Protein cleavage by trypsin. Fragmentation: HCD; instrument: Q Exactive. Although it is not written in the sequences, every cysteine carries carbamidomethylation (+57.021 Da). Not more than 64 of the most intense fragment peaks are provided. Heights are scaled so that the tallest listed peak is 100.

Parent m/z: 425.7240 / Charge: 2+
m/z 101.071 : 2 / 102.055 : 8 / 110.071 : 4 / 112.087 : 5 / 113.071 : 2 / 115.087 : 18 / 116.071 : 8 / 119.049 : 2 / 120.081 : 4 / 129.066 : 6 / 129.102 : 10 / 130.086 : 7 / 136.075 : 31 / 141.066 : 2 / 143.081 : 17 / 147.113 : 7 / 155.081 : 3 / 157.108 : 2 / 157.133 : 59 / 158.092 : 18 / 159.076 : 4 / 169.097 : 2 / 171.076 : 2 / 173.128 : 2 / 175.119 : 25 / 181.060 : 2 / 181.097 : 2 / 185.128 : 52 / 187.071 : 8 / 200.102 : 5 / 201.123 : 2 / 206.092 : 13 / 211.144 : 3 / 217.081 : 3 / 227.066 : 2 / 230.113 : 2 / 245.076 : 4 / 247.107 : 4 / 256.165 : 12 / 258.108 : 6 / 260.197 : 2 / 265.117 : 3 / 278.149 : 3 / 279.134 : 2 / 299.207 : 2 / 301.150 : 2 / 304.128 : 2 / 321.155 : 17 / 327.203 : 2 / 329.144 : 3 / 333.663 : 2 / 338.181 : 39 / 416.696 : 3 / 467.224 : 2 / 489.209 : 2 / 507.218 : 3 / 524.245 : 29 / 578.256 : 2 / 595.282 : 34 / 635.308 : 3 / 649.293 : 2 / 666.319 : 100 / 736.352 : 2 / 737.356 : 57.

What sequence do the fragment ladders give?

The neutral mass of the precursor (m/z 425.7240, 2+) is 849.433 Da.

Reading from the C-terminal end, the y series starts at water plus a proton (19.018):
y1 175.119: +156.101 = R
y2 338.181: +163.062 = Y
y3 467.224: +129.043 = E
y4 524.245: +57.021 = G
y5 595.282: +71.037 = A
y6 666.319: +71.037 = A
y7 737.356: +71.037 = A
The gap from the last y ion to the whole peptide (MH+) is 113.08, which corresponds to L/I

Start at 1.007 (a proton) and follow the b series from the N-terminus:
b2 185.128: +184.121 = perhaps A + L/I (order unknown)
b3 256.165: +71.037 = A
b4 327.203: +71.038 = A

It matches IAAAGEYR, which is 849.434 Da by calculation. These steps cannot tell L from I.

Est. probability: 99%
Peak labels:
101.07  int AG-CO
102.06  immonium E
112.09  immonium R-NH3
115.09  int AA-CO
129.07  int AG
136.08  immonium Y
143.08  int AA
157.11  y1-H2O
157.13  a2
158.09  y1-NH3
159.08  int GE-CO
175.12  y1
185.13  b2
187.07  int GE
200.10  int AAG
256.17  b3
258.11  int AGE
299.21  a4
321.16  y2-NH3
327.20  b4
329.14  int AAGE
333.66  y6(2+)
338.18  y2
467.22  y3
507.22  y4-NH3
524.25  y4
578.26  y5-NH3
595.28  y5
649.29  y6-NH3
666.32  y6
737.36  y7